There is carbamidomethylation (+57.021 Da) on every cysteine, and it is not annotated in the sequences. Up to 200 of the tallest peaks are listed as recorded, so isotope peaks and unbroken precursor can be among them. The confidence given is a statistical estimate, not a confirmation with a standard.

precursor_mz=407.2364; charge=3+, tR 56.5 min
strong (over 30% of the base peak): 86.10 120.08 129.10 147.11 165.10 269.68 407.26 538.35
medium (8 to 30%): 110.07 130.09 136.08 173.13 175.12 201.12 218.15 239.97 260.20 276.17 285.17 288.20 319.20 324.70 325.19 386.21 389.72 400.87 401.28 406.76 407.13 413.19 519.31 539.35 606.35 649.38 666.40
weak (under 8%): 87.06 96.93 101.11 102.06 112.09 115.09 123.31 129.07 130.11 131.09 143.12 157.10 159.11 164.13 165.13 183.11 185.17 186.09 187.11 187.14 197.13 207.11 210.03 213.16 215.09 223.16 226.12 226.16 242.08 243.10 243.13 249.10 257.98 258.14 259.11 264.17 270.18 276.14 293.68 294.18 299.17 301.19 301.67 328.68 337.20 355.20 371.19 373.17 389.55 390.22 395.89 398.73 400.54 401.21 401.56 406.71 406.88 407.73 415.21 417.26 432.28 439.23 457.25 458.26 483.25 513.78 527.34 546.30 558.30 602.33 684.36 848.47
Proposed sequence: KDKELSSITAK
Confidence: 99%
Elemental formula: C52H94N14O19 | Mass error: +4.4 ppm | Bond coverage: 8 of 10 | Order not fixed by the main ion series: D2-K3, E4-L5
Identified fragments: 86.10 (Imm-L/I), 101.11 (a1), 102.06 (Imm-E), 129.10 (y1-H2O), 130.09 (y1-NH3), 130.11 (y1-H2O isotope), 131.09 (y1-NH3 isotope), 147.11 (y1), 201.12 (y2-NH3), 218.15 (y2), 226.12 (b2-H2O), 299.17 (b5-NH3 2+), 301.19 (y3-H2O), 319.20 (y3), 355.20 (b3-NH3), 373.17 (internal-DKE), 401.56 (precursor-NH3 3+), 432.28 (y4), 458.26 (internal-KELS), 483.25 (b4-H2O), 519.31 (y5), 546.30 (y10 2+), 606.35 (y6), 684.36 (b6-NH3), 848.47 (y8)

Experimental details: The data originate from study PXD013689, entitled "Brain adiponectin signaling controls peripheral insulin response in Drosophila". Origin (species): Drosophila melanogaster. Cleavage enzyme: trypsin. MS instrument: Q Exactive.